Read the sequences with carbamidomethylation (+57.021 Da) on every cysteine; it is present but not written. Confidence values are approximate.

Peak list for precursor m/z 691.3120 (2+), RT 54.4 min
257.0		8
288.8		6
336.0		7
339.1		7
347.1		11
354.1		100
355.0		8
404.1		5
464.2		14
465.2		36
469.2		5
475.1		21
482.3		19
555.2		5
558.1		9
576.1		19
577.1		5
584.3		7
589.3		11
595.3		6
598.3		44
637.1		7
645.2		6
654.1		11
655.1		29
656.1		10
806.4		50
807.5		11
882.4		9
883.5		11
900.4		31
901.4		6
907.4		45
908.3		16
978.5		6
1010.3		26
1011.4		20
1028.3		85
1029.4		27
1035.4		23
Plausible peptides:
1. DACGATNPIQPTH - 0.95
Mods: only the fixed ones
Calculated monoisotopic mass: 1380.6092 Da
Matched intensity: 84%
Bond coverage: 9 of 12
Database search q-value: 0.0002
Stretches of unproven order: D1-A2, N7-P8, T12-H13
Assignments:
257.0		8 y2
288.8		6 ?
336.0		7 y3-H2O
339.1		7 ?
347.1		11 b3
354.1		100 y3
355.0		8 y3 M+1
404.1		5 b4
464.2		14 y4-H2O
465.2		36 y4-NH3
469.2		5 ?
475.1		21 b5
482.3		19 y4
555.2		5 ?
558.1		9 b6-H2O
576.1		19 b6
577.1		5 b6 M+1
584.3		7 ?
589.3		11 y11-H2O++
595.3		6 y5
598.3		44 y11++
637.1		7 ?
645.2		6 ?
654.1		11 ?
655.1		29 ?
656.1		10 ?
806.4		50 y7
807.5		11 y7 M+1
882.4		9 b9-H2O
883.5		11 ?
900.4		31 b9
901.4		6 b9 M+1
907.4		45 y8
908.3		16 y8 M+1
978.5		6 y9
1010.3		26 b10-H2O
1011.4		20 ?
1028.3		85 b10
1029.4		27 b10 M+1
1035.4		23 y10

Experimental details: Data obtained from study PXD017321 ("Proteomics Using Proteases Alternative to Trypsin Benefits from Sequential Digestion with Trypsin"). Sample organism: Schizosaccharomyces pombe OY26. Sample details: strain: oy26; material: whole cell lysate; extract: in-gel digest with AspN. The enzyme used for digestion was Asp-N. Instrument and fragmentation method: LTQ Orbitrap Elite, CID. Fragment tolerance: 0.5 m/z.